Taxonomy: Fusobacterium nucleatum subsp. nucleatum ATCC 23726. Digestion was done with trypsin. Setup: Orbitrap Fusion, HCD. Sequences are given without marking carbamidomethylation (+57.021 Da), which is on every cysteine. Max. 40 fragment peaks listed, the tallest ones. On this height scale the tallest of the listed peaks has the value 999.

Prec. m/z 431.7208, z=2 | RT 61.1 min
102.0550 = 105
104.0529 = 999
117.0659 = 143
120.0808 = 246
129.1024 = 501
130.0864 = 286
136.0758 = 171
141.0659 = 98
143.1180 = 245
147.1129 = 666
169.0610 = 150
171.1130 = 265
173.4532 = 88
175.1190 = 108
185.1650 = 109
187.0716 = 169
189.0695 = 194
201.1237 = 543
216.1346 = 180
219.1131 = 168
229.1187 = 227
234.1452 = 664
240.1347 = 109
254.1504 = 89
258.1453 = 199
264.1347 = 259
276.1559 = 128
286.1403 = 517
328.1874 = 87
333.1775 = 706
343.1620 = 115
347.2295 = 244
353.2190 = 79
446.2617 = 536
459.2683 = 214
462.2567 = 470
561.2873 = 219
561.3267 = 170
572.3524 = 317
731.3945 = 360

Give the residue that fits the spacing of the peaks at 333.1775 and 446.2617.
The difference is 113.0842, which corresponds to leucine or isoleucine (L/I), residue mass 113.0841.

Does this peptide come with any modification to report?
None.

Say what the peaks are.
y1	147.1129
y2	276.1559
y3	333.1775
y4	446.2617
y5	561.2873
y7	731.3945
b2	189.0695
y1-H2O	129.1024
y1-NH3	130.0864
y2-H2O	258.1453
int. GLD	286.1403
immonium E	102.0550
immonium M	104.0529

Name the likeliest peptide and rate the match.
MGLDIGEK
Match confidence: 99%

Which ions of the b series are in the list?
b2.

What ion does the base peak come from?
At m/z 104.0529 the ion is immonium M, which denotes the immonium ion of methionine.

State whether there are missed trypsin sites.
It has none.

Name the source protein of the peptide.
Phosphoglycerate kinase (pgk, Q8RFN7), residues 295 to 302.